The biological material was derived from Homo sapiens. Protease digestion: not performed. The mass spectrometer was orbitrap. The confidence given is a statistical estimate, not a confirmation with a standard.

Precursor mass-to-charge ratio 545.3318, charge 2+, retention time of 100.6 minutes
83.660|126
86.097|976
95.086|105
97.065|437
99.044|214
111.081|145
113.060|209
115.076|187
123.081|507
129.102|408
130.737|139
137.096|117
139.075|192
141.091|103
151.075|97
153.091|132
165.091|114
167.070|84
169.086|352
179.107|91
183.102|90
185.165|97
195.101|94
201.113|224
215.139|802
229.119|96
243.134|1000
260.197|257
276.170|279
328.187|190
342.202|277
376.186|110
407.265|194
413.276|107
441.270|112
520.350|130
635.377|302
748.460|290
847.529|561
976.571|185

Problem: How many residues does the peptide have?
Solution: 9 amino acid residues.

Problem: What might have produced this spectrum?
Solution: LEVIDIFKI
Probability correct: 99%

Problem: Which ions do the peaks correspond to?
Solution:
b2 243.134
immonium L/I 86.097
a2 215.139
y7 847.529
y5 635.377
y6 748.460
internal FK 276.170
b3 342.202
y2 260.197
y3 407.265
internal VID 328.187
y8 976.571
y4 520.350
internal VIDI 441.270
internal DIF 376.186
internal EV 229.119

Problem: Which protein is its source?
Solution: Poly [ADP-ribose] polymerase 1 (PARP1, P09874), residues 831 to 839.

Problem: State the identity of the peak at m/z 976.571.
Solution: The peak at m/z 976.571 belongs to y8, i.e. the last 8 residues (EVIDIFKI), charge 1+.

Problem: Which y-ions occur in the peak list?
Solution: y2, y3, y4, y5, y6, y7 and y8.